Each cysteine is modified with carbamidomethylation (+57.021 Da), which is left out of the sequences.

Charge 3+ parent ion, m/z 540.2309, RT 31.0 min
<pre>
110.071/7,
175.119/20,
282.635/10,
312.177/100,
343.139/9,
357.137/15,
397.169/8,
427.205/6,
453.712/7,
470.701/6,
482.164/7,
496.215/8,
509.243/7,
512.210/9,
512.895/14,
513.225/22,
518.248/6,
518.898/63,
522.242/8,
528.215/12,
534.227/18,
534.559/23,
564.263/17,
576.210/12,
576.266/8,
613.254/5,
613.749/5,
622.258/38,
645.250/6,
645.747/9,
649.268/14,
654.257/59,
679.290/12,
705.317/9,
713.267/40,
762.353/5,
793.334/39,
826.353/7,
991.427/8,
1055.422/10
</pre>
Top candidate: [Acetyl]-M[Oxidation]DRDHINDHDHR
Confidence in the match: firm
Modified residues: acetylation on the N-terminus and oxidation on M1
Molecular formula: C63H95N25O24S
Mass error: +0.4 ppm
Explained intensity: 81%
Cleavages seen: 8 of 11
From protein: Protein SNA3 (SNA3, P14359)
Residues the ladder does not order: M1-D4
Explained peaks: 110.071 (immonium H), 175.119 (y1), 282.635 (y4^2), 312.177 (y2), 357.137 (b5^2), 397.169 (y6^2), 427.205 (y3), 453.712 (y7^2), 470.701 (b7^2), 482.164 (NDHD internal), 512.210 (b4-CH4SO), 518.898 (parent-CH4SO^3), 522.242 (y8^2), 528.215 (b8^2), 534.227 (parent-H2O^3), 534.559 (parent-NH3^3), 564.263 (y4), 576.210 (b4), 645.250 (b10-H2O^2), 645.747 (b10-NH3^2), 649.268 (b5-CH4SO), 654.257 (b10^2), 679.290 (y5), 713.267 (b5), 762.353 (b6-CH4SO), 793.334 (y6), 826.353 (b6), 991.427 (b8-CH4SO), 1055.422 (b8)

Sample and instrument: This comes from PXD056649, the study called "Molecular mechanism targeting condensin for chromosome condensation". Species of origin: Saccharomyces cerevisiae. Recorded for this sample: material: recombinant full-length Sgo1 with condensin holo-complex; treatment: BS3 crosslinking; extract: gel band, GluC then trypsin digest. Digest: trypsin. The spectra were recorded on Orbitrap Fusion Lumos.